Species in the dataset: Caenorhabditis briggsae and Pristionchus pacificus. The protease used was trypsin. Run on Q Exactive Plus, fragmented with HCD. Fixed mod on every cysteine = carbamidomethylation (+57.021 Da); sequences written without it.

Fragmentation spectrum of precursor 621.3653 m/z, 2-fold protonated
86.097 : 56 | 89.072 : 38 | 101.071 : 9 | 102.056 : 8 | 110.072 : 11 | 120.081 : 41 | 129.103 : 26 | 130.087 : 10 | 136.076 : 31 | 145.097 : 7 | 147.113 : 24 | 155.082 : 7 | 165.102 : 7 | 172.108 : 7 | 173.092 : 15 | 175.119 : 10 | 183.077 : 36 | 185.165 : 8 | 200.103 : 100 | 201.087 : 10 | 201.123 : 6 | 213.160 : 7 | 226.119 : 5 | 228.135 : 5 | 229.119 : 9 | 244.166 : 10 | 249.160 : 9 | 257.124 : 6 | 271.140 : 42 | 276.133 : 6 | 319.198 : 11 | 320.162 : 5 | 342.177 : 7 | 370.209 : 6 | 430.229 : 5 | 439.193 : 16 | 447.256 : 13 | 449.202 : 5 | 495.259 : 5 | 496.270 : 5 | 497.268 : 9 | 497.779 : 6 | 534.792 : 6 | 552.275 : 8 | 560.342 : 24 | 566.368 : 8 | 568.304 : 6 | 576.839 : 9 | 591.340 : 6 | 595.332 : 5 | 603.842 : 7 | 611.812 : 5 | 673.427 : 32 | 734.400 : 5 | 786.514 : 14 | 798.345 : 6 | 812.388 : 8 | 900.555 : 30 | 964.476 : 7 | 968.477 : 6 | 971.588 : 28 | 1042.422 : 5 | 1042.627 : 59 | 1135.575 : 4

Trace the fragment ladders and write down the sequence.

Neutral precursor mass: 1240.716 Da, from m/z 621.3653 at charge 2+.

y ladder, starting at 19.018 for water plus a proton, read from the C-terminus:
y1 147.113: +128.095 = K
y3 319.198: +172.085 = a gap that could be A + T
y4 447.256: +128.058 = Q
y5 560.342: +113.086 = L/I
y6 673.427: +113.085 = L/I
y7 786.514: +113.087 = L/I
y8 900.555: +114.041 = N
y9 971.588: +71.033 = A
y10 1042.627: +71.039 = A
Mass difference, last y ion to MH+: 199.10 = a gap that could be A + Q

b series, read from the N-terminus, beginning at a proton (1.007):
b2 200.103: +199.096 = a gap that could be A + Q
b3 271.140: +71.037 = A
b4 342.177: +71.037 = A

The steps fix <gap 199.096>AANLLLQ<gap 172.085>K, where a mass stands for residues that they leave open. L stands for leucine or isoleucine, which have the same mass.

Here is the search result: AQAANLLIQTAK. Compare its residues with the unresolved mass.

AQ accounts for the 199.096 gap (calc. 199.096).
TA accounts for the 172.085 gap (calc. 172.085).
Calculated mass 1240.714 Da; observed 1240.716 Da.

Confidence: 0.99
Ion assignments:
200.10 → b2
1042.63 → y10
86.10 → immonium L/I
271.14 → b3
183.08 → b2-17
673.43 → y6
900.56 → y8
971.59 → y9
129.10 → y1-18
560.34 → y5
147.11 → y1
439.19 → b5-17
173.09 → internal TA
786.51 → y7
447.26 → y4
319.20 → y3
130.09 → y1-17
576.84 → y11-18^2
101.07 → immonium Q
552.28 → b6-17
342.18 → b4
145.10 → internal TA-28
172.11 → a2
155.08 → internal TA-18
370.21 → internal AANL
201.12 → y2-17
257.12 → internal AAN
430.23 → y4-17
228.14 → internal NL